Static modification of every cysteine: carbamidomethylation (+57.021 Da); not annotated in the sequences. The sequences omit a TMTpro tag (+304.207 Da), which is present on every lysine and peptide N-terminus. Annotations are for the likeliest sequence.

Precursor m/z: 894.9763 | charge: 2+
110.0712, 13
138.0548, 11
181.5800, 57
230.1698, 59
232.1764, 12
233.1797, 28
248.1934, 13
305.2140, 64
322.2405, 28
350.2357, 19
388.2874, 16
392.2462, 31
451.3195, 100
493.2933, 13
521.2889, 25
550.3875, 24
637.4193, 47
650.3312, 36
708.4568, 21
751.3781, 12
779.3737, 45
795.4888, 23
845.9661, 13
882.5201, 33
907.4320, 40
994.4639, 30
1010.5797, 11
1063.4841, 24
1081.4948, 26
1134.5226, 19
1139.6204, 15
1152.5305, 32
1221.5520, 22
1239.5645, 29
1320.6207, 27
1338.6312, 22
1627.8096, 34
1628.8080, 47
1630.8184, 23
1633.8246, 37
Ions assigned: 305.2140 = cleaved tag, 392.2462 = b1, 451.3195 = y1, 493.2933 = a2, 521.2889 = b2, 550.3875 = y2, 637.4193 = y3, 650.3312 = b3, 708.4568 = y4, 751.3781 = a4, 779.3737 = b4, 795.4888 = y5, 882.5201 = y6, 907.4320 = b5, 994.4639 = b6, 1010.5797 = y7, 1063.4841 = b7-H2O, 1081.4948 = b7, 1134.5226 = b8-H2O, 1139.6204 = y8, 1152.5305 = b8, 1221.5520 = b9-H2O, 1239.5645 = b9, 1320.6207 = b10-H2O, 1338.6312 = b10
Best candidate: SEEEQSSASVK 99%
Mods: only the fixed ones | Intensity explained: 65% | Bonds covered: 10 of 10 | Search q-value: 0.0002 | Protein match: Heterogeneous nuclear ribonucleoproteins C1/C2 (Hnrnpc, Q9Z204) | Position in protein: 241-251 | Observed mass: 1787.938 Da | Residues whose order the peaks leave open: none

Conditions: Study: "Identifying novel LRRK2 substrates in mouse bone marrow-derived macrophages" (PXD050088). Derived from Mus musculus. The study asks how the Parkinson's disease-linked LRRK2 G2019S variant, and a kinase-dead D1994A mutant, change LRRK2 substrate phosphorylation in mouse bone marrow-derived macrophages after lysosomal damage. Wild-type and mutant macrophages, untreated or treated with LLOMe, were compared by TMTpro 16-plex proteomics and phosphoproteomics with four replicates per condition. Recorded for this sample: material: bone marrow-derived macrophages. The sample was digested using trypsin. Spectra were acquired by HCD fragmentation; the instrument was Orbitrap Eclipse.